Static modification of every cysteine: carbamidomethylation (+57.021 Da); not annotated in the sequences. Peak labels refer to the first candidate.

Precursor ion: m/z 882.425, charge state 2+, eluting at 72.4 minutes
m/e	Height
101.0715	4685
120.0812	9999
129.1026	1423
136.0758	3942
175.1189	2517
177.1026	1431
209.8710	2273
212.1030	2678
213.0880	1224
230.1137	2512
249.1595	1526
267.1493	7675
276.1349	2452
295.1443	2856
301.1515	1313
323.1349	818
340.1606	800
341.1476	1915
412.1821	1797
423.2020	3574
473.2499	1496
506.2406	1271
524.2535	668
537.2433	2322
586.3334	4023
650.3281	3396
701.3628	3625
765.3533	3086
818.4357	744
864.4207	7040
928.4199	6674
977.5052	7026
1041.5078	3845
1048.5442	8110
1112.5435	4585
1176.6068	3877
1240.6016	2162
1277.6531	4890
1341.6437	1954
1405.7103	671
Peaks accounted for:
y1	175.1189
y4	537.2433
y5	650.3281
y6	765.3533
y7	928.4199
y8	1041.5078
y9	1112.5435
y10	1240.6016
b2	295.1443
b3	423.2020
b4	524.2535
b11	1341.6437
y4-CH4SO	473.2499
y5-CH4SO	586.3334
y6-CH4SO	701.3628
y7-CH4SO	864.4207
y8-CH4SO	977.5052
y9-CH4SO	1048.5442
y10-CH4SO	1176.6068
y11-CH4SO	1277.6531
y12-CH4SO	1405.7103
b4-H2O	506.2406
a2	267.1493
int QT-H2O	212.1030
int QT	230.1137
int FQ	276.1349
int TQA	301.1515
immonium Q	101.0715
immonium F	120.0812
immonium Y	136.0758
Suggested sequence: FFQTQALYDINTM(ox)R
Certainty: 99%
Runners-up: none found
Mods: oxidation on M13
Monoisotopic mass: 1762.8349 Da
Intensity explained: 89%
Protein's organism: Clostridioides difficile
Stretches of unproven order: T12-M13

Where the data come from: This sample is of Clostridioides difficile 630 origin. The study characterises CotL, a spore coat protein of Clostridioides difficile needed for assembly of the spore coat and exosporium. Shotgun proteomics of purified spores was used to identify spore proteins. Only one run, from strain 630 spores, is deposited here. Recorded for this sample: strain: 630; material: spores; extract: total spore proteins, urea 8 M. Enzyme: trypsin. Acquisition: HCD on Q Exactive HF.